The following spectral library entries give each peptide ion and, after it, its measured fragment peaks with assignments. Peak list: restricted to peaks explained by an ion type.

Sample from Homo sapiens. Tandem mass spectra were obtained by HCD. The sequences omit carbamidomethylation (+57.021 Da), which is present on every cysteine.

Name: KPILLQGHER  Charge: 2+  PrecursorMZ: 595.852
  101.107;0.121 [a1]
  110.071;0.794 [immonium H]
  175.118;0.735 [y1]
  183.149;0.603 [internal PI-CO]
  208.144;0.111 [b2-H2O]
  209.128;0.107 [b2-NH3]
  211.143;0.493 [internal PI]
  226.154;0.315 [b2]
  321.227;0.376 [b3-H2O]
  324.227;0.264 [internal PIL]
  339.238;0.278 [b3]
  426.737;0.089 [y7^2]
  452.324;0.147 [b4]
  498.240;0.360 [y4]
  531.804;0.410 [y9^2]
  565.406;0.101 [b5]
  586.849;0.263 [prec-H2O^2]
  609.272;0.107 [y5-NH3]
  626.299;0.483 [y5]
  739.383;0.799 [y6]
  852.465;1.000 [y7]
  965.547;0.629 [y8]
  1062.601;0.984 [y9]
Probability: 0.99

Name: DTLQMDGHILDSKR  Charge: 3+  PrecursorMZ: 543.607
  110.072;0.094 [immonium H]
  175.120;0.270 [y1]
  187.145;0.075 [internal TL-CO]
  189.088;0.500 [a2]
  195.088;0.060 [internal GH]
  199.072;0.181 [b2-H2O]
  201.124;0.439 [internal LD-CO]
  215.139;0.049 [internal TL]
  217.083;0.444 [b2]
  229.119;0.102 [internal LD]
  242.151;0.264 [internal LQ]
  310.115;0.052 [internal DGH]
  312.156;0.308 [b3-H2O]
  330.166;0.055 [b3]
  390.248;0.381 [y3]
  434.757;0.119 [y7^2]
  441.153;0.086 [internal MDGH]
  463.266;0.289 [y8^2]
  505.275;0.210 [y4]
  520.780;0.251 [y9^2]
  577.292;0.095 [y10-H2O^2]
  586.301;0.919 [y10^2]
  618.360;0.598 [y5]
  641.325;0.456 [y11-H2O^2]
  641.819;1.000 [y11-NH3^2]
  650.330;0.349 [y11^2]
  706.873;0.512 [y12^2]
  731.445;0.347 [y6]
  868.500;0.050 [y7]
  925.530;0.158 [y8]
  1040.552;0.178 [y9]
  1171.597;0.107 [y10]
Probability: 0.99

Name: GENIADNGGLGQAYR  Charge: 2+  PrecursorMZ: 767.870
  136.077;0.018 [immonium Y]
  159.077;0.026 [a2]
  175.121;0.159 [y1]
  186.087;0.015 [internal GQ]
  187.073;0.188 [b2]
  200.141;0.207 [internal NI-CO]
  228.135;0.072 [internal NI]
  244.093;0.026 [internal EN]
  273.121;0.022 [a3]
  283.107;0.050 [b3-H2O]
  299.175;0.016 [internal NIA]
  301.117;0.538 [b3]
  338.184;0.102 [y2]
  386.207;0.219 [a4]
  409.223;0.154 [y3]
  414.202;0.136 [b4]
  457.243;0.057 [a5]
  468.209;0.033 [b5-NH3]
  485.237;0.053 [b5]
  537.281;0.057 [y4]
  594.304;0.313 [y5]
  697.287;0.025 [b7-NH3]
  707.390;0.095 [y6]
  759.362;0.029 [prec-NH3^2]
  764.411;0.179 [y7]
  821.435;0.417 [y8]
  918.446;0.019 [y9-NH3]
  935.474;0.372 [y9]
  1050.505;0.559 [y10]
  1104.514;0.116 [y11-NH3]
  1121.544;1.000 [y11]
Probability: 0.99

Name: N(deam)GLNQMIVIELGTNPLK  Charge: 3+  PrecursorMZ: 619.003
  129.103;0.085 [y1-H2O]
  130.087;0.043 [y1-NH3]
  147.113;0.139 [y1]
  171.113;0.043 [internal GL]
  183.150;0.057 [internal PL-CO]
  185.165;0.106 [internal IV-CO]
  211.145;0.073 [internal PL]
  213.160;0.097 [internal IV]
  215.140;0.145 [internal IE-CO]
  243.109;0.080 [internal NQ]
  243.134;0.170 [internal IE]
  260.198;0.043 [y2]
  273.120;0.053 [internal GTN]
  286.140;0.066 [b3]
  339.240;0.046 [y3-H2O]
  342.205;0.037 [internal VIE]
  357.250;0.443 [y3]
  370.173;0.039 [internal GTNP]
  374.148;0.073 [internal NQM]
  454.267;0.055 [y4-NH3]
  471.294;0.092 [y4]
  487.232;0.049 [internal LNQM]
  511.215;0.062 [b5-NH3]
  528.242;0.116 [b5]
  572.342;0.129 [y5]
  611.357;0.078 [y6-H2O]
  629.362;1.000 [y6]
  642.256;0.152 [b6-NH3]
  659.282;0.233 [b6]
  742.446;0.607 [y7]
  754.349;0.080 [b7-H2O]
  755.336;0.149 [b7-NH3]
  772.364;0.281 [b7]
  853.481;0.135 [y8-H2O]
  854.403;0.145 [b8-NH3]
  984.567;0.272 [y9]
  1083.644;0.113 [y10]
  1113.559;0.041 [b10]
Probability: 0.95

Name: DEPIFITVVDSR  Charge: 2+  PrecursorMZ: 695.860
  102.056;0.059 [immonium E]
  120.081;0.293 [immonium F]
  175.119;0.115 [y1]
  183.149;0.511 [internal PI-CO]
  197.128;0.060 [internal IT-H2O]
  201.124;0.077 [internal TV]
  211.144;0.351 [internal PI]
  215.139;0.110 [internal IT]
  217.082;0.157 [a2]
  245.077;0.174 [b2]
  262.151;0.374 [y2]
  314.136;0.044 [a3]
  342.128;0.207 [b3]
  358.212;0.214 [internal PIF]
  455.215;0.066 [b4]
  471.296;0.043 [internal PIFI]
  476.248;0.078 [y4]
  573.831;0.116 [y10^2]
  575.314;0.108 [y5]
  584.266;0.053 [b5-H2O]
  602.286;0.067 [b5]
  676.362;0.520 [y6]
  789.447;0.400 [y7]
  936.515;1.000 [y8]
  1049.600;0.134 [y9]
  1146.653;0.184 [y10]
Probability: 0.90